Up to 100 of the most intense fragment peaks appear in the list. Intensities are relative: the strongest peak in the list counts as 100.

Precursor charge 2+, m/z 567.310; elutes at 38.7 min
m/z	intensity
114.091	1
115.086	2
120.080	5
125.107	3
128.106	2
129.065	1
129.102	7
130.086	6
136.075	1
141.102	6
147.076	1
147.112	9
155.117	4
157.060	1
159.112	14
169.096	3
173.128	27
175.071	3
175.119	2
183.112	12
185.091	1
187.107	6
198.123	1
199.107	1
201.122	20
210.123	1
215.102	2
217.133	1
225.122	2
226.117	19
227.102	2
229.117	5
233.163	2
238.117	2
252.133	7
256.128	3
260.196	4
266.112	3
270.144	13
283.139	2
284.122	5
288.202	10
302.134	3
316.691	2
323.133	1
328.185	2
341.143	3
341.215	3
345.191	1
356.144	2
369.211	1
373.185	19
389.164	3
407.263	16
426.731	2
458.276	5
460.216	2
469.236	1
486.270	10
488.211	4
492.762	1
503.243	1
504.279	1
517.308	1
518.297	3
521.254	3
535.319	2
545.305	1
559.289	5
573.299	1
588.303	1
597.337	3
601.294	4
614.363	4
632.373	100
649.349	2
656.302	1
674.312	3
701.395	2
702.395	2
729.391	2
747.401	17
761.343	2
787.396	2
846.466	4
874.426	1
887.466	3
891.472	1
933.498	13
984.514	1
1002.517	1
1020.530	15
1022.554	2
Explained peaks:
F immonium: 120.080
y1-H2O: 129.102
y1-NH3: 130.086
int SS-CO: 147.076
y1: 147.112
int SS-H2O: 157.060
int SV-CO: 159.112
int SV-H2O: 169.096
a2: 173.128
int SS: 175.071
b2-H2O: 183.112
int SV: 187.107
int PQ-CO: 198.123
b2: 201.122
int VD: 215.102
int PQ: 226.117
y2: 260.196
b3-H2O: 270.144
int SVD-H2O: 284.122
int SVD: 302.134
y5(2+): 316.691
int DPQ: 341.143
b4-H2O: 369.211
int PQF: 373.185
int SSVD: 389.164
y3: 407.263
int PQFL: 486.270
int DPQF: 488.211
y4-H2O: 517.308
y4-NH3: 518.297
y4: 535.319
y5: 632.373
y6-H2O: 729.391
y6: 747.401
y7: 846.466
b8: 874.426
y8: 933.498
y9-H2O: 1002.517
y9: 1020.530
Candidates, best first:
* ISSVDPQFLK [99%]
Modified residues: none
Theoretical neutral mass: 1132.6128 Da
Bond coverage: 9 of 9
From protein: Protein PBDC1 (PBDC1, Q9BVG4)
Protein's organism: Homo sapiens
Stretches of unproven order: none

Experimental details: Sample: Homo sapiens. MS2 fragmentation method: HCD.